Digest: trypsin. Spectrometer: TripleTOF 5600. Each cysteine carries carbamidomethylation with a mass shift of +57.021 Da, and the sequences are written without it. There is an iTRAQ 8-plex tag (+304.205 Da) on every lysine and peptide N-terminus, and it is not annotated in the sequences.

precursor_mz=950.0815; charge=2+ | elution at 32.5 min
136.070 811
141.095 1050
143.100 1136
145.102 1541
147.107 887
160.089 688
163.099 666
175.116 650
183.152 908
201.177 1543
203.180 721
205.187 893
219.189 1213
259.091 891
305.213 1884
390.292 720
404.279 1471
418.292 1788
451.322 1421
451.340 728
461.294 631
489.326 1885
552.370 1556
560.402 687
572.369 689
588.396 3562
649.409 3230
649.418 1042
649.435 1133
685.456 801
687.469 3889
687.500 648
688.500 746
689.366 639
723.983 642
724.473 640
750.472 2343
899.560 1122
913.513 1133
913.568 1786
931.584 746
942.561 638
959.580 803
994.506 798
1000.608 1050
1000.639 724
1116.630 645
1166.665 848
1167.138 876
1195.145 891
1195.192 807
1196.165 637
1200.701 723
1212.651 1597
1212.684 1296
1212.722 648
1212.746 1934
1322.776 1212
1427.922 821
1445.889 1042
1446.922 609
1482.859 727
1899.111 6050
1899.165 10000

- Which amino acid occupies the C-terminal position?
  K, lysine.

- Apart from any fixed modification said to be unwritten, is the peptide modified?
  Yes. The peptide carries the following: deamidation on N6.

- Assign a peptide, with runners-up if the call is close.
  IAVVPN(+0.98)SLTFTK
How sure: almost certain, 98%

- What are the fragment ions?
  tag ion = 305.213, b1 = 418.292, y1 = 451.322, b2 = 489.326, y2 = 552.370, a3 = 560.402, b3 = 588.396, b4 = 687.469, b6 = 899.560, y5 = 913.568, y6 = 1000.608, b9 = 1200.701, y8 = 1212.684

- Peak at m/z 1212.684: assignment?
  The peak at m/z 1212.684 is the ion y8, which here means the last 8 residues (PNSLTFTK), charge 1+.

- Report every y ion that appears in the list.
  y1, y2, y5, y6 and y8.

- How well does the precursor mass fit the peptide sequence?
  The computed m/z is 950.0742; the error is therefore +7.7 ppm.

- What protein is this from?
  Subtilisin-like protease (Ahy_B04g073487, A0A444ZQI7), residues 735 to 746.